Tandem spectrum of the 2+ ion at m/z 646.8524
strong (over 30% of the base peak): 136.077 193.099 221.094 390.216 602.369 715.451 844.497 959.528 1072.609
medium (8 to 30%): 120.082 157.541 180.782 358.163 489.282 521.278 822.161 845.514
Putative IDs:
1. GYLDELLVGWK, very strong
Modified residues: none; Elemental formula: C62H93N13O17; Theoretical neutral mass: 1291.6812 Da; Matched intensity: 83%; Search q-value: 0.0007; Protein match: NADH-quinone oxidoreductase subunit D (nuoD, A0A1M6KVT4); Protein positions: 334-344; Peptide ends: one end was not made by the enzyme
Identified fragments:
a2 193.099
y8 959.528
immonium Y 136.077
y3 390.216
y9 1072.609
b2 221.094
y5 602.369
y7 844.497
y6 715.451
y4 489.282
LDE internal 358.163

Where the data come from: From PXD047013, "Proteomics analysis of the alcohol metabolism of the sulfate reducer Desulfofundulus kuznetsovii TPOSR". The sample material stems from Desulfofundulus sp. TPOSR. Experimental condition: strain: TPOSR (DSM 110707); genome: GCF_011393055.1; material: cells; treatment: methanol (20 mM) as electron donor; time: mid-exponential phase. The proteins had been digested by trypsin. Precursors were fragmented using HCD; instrument: Orbitrap Exploris 480.